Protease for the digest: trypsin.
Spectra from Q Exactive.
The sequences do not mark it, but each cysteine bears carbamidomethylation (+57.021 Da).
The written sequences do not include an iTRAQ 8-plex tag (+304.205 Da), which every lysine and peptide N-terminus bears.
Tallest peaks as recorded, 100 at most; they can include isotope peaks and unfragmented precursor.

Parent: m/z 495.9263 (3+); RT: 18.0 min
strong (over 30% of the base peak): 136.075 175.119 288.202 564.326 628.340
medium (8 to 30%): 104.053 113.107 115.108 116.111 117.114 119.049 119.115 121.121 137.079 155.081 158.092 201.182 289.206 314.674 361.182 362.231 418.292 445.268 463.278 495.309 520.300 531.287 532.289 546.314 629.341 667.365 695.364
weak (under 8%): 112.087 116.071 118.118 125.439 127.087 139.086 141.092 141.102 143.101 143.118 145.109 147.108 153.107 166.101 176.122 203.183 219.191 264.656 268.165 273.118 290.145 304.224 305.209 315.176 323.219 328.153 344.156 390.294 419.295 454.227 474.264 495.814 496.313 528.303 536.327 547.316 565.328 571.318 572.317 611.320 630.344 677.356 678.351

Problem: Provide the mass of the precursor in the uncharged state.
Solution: Multiplying (m/z − 1.00728) by 3 gives a neutral mass of 1484.757 Da.

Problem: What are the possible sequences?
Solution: GTTMYPGIADR
Match probability: 99%
Close rivals: nothing close

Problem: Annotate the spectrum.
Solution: 175.12: y1 | 290.15: y2 | 361.18: y3 | 474.26: y4 | 531.29: y5 | 628.34: y6 | 314.67: y6 2+ | 362.23: b1 | 463.28: b2 | 564.33: b3 | 695.36: b4 | 158.09: y1-NH3 | 273.12: y2-NH3 | 344.16: y3-NH3 | 611.32: y6-NH3 | 445.27: b2-H2O | 546.31: b3-H2O | 677.36: b4-H2O | 536.33: a3 | 127.09: int PG-CO | 155.08: int PG | 268.17: int PGI | 454.23: int PGIAD | 104.05: imm. M | 112.09: imm. R-NH3 | 136.08: imm. Y | 305.21: intact tag | 113.11: tag reporter | 115.11: tag reporter | 116.11: tag reporter | 117.11: tag reporter | 118.12: tag reporter | 119.12: tag reporter | 121.12: tag reporter | 137.08: imm. Y M+1 | 176.12: y1 M+1 | 315.18: y6 2+ M+1 | 532.29: y5 M+1 | 547.32: b3-H2O M+1 | 565.33: b3 M+1 | 629.34: y6 M+1 | 630.34: y6 M+2

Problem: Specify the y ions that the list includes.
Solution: y1, y2, y3, y4, y5 and y6.